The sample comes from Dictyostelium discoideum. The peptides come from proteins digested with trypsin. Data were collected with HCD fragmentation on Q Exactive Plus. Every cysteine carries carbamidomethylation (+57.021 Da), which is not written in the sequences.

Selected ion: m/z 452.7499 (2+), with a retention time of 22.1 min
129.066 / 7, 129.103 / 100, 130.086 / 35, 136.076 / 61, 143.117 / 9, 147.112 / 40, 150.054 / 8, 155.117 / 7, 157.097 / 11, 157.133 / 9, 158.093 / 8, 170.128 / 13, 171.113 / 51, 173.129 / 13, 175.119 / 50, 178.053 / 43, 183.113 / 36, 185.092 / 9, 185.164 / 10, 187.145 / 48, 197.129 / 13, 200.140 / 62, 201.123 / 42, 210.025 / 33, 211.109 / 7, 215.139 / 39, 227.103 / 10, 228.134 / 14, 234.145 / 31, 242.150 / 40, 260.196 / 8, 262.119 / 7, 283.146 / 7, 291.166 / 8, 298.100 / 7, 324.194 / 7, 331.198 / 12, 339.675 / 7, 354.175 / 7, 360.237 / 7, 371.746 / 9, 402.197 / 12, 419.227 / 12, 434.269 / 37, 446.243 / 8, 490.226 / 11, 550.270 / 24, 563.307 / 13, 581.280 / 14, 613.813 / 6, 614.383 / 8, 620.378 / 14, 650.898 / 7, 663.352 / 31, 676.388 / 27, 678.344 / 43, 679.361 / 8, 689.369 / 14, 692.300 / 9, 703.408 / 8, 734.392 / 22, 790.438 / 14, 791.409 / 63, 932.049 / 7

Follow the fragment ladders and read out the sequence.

The precursor appears at m/z 452.7499 with charge 2+; its neutral mass is 903.485 Da.

The y-ion series, read from the C-terminus, with a start of 19.018 (water plus a proton):
y1 147.112: +128.094 = K
y2 234.145: +87.033 = S
y3 291.166: +57.021 = G
y4 419.227: +128.061 = Q
y5 550.270: +131.043 = M
y6 663.352: +113.082 = L/I
y7 734.392: +71.040 = A
y8 791.409: +57.017 = G
MH+ minus the last y ion: 113.08 = L/I

b series, read from the N-terminus, beginning at a proton (1.007):
b2 171.113: +170.106 = a gap, perhaps A + V, or G + L/I
b3 242.150: +71.037 = A

The match is the peptide LGALMQGSK. Its calculated mass is 903.485 Da. The ladders do not distinguish L from I.

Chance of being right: 99%
Peak assignments: y(1)-H2O 129.103; y(1)-NH3 130.086; a(2) 143.117; y(1) 147.112; b(2) 171.113; y(2) 234.145; b(3) 242.150; y(3) 291.166; y(4)-NH3 402.197; y(4) 419.227; y(5) 550.270; y(6) 663.352; y(7) 734.392; y(8) 791.409